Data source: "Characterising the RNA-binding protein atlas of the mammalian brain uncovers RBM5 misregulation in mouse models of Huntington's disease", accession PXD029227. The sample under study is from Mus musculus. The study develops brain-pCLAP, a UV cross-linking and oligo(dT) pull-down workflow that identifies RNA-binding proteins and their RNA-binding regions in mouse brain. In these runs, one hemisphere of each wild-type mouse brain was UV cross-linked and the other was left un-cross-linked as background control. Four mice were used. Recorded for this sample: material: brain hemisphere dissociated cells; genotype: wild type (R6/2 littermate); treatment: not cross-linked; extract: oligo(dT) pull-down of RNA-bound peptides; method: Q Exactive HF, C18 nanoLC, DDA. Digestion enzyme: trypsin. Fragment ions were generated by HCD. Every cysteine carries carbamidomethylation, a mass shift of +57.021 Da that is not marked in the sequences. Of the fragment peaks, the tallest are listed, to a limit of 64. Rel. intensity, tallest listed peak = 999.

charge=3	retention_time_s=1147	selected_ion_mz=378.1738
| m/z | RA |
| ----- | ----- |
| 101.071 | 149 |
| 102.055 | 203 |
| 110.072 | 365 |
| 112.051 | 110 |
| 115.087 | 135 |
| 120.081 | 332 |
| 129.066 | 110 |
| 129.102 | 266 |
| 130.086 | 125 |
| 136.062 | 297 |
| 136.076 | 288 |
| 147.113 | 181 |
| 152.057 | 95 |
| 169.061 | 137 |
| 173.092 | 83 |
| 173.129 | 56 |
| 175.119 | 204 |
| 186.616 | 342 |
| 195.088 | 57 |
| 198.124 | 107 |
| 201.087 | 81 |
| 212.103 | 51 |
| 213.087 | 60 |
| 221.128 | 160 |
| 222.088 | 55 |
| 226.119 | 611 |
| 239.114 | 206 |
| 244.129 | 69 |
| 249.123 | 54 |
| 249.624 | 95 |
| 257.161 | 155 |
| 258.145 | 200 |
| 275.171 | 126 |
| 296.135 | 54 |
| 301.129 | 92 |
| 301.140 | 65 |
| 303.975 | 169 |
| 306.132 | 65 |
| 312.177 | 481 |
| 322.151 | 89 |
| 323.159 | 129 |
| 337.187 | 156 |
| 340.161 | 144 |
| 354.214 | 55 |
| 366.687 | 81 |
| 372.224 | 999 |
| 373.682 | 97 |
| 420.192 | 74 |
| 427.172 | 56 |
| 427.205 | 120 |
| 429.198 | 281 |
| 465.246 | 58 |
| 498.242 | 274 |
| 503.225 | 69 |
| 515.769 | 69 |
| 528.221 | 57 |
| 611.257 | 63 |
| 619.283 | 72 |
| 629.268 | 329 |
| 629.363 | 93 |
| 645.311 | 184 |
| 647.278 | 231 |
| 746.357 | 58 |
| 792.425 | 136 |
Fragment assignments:
175.119 → y1 +R
312.177 → y2 +H
427.205 → y3 +D
498.242 → y4 +A
249.624 → y4^2
645.311 → y5 +F
323.159 → y5^2
746.357 → y6 +T
373.682 → y6^2
429.198 → y7-H2O^2
169.061 → b2-H2O
102.055 → a1
110.072 → immonium H
120.081 → immonium F
Peptide call: EGAETFADHR
Chance of being right: 99%
Modified residues: none
Formula: C47H69N15O18
Explained intensity: 28%
Order taken from the database: E1-E4
Apparently also in the isolation window: TTHYGSLPQK/3 at m/z 377.87, with y1 147.113, y2 275.171, b3 340.161, y3 372.224, b4 503.225, y6 629.363, b6 647.278, y7 792.425